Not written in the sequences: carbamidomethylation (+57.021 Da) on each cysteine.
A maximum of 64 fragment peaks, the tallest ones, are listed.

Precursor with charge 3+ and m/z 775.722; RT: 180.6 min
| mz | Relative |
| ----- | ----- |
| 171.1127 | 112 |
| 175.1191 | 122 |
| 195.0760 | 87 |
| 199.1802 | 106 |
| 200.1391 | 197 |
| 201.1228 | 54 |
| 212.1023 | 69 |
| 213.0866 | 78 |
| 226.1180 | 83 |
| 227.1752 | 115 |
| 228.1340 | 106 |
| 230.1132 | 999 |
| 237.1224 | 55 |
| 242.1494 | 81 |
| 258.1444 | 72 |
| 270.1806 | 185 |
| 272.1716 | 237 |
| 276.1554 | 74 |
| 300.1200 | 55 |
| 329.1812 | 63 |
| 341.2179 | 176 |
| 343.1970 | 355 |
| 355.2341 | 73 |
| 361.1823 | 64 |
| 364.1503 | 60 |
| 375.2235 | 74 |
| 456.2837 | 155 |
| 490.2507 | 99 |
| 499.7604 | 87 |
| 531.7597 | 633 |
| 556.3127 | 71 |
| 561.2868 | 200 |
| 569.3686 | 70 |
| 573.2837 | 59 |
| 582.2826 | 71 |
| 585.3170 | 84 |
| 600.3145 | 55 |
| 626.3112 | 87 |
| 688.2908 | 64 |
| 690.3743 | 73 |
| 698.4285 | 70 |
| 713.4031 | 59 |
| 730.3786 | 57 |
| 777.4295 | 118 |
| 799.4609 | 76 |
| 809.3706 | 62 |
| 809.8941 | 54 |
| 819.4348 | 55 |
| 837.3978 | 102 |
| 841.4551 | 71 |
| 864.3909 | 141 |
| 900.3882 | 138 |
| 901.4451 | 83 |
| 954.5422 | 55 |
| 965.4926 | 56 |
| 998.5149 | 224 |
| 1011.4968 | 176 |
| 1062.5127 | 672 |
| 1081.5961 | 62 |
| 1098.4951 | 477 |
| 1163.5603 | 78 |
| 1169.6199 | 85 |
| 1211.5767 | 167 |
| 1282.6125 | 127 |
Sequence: TQLILETFDTTPQM(+15.99)TVDVEK
ID confidence: 99%
Lower-ranked matches: none
Modifications: oxidation on M14
Theoretical neutral mass: 2324.1457 Da
Share of listed intensity explained: 52%
Bonds covered: 11 of 19
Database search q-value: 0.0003
Measured neutral mass: 2324.144 Da
Annotation: b2 230.1132; y9 1062.5127; y9^2 531.7597; b3 343.1970; y9-CH4SO 998.5149; b4 456.2837; int(LI) 227.1752; int(LI-CO) 199.1802; y7 837.3978; y4 490.2507; y9-CH4SO^2 499.7604; int(PQ) 226.1180; int(QL) 242.1494; y10 1163.5603; b2-NH3 213.0866; b7 799.4609; y3 375.2235; y2 276.1554; int(QLI) 355.2341; y2-H2O 258.1444; y10^2 582.2826; b5 569.3686; b2-H2O 212.1023; int(TFD) 364.1503; y10-H2O^2 573.2837; int(TV) 201.1228

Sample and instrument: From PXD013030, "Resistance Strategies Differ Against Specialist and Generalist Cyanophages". Sample conditions: organism: Synechococcus; treatment: uninfected. The peptides result from digestion with trypsin. MS2 spectra: HCD, acquired on Q Exactive.